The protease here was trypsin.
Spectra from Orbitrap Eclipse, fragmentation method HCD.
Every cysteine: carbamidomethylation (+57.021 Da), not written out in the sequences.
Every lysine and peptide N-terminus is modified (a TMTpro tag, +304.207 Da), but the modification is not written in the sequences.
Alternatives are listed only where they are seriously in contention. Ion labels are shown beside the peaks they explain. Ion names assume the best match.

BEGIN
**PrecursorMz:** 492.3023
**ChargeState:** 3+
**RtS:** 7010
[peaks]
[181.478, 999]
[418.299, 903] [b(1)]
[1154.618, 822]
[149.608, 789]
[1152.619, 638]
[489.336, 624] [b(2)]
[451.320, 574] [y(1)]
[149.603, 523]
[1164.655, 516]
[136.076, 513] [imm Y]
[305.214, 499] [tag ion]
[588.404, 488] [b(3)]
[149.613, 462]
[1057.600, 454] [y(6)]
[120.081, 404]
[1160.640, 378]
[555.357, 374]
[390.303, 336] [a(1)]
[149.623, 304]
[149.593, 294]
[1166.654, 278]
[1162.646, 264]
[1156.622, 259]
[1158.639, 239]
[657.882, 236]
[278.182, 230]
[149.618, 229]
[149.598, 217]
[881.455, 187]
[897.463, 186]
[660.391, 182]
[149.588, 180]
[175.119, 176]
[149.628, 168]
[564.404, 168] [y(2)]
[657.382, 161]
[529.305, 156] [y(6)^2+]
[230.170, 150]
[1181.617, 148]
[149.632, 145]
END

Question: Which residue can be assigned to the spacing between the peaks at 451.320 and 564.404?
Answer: Delta = 113.084; match: leucine or isoleucine (L/I) (residue mass 113.084).

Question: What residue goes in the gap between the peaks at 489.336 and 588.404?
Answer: The gap comes to 99.068. The residue that fits is valine (V), residue mass 99.068.

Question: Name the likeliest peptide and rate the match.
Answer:
1. LAVYCLK | probable, 95%

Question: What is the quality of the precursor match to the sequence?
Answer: -1.6 ppm, based on a calculated m/z of 492.3031.

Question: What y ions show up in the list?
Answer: y1, y2 and y6.

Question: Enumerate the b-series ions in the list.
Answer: b1, b2 and b3.

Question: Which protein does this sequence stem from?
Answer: DNA polymerase delta catalytic subunit (POLD1, P28340, Homo sapiens), residues 508 to 514; the same sequence is also encoded elsewhere (other genes: 1).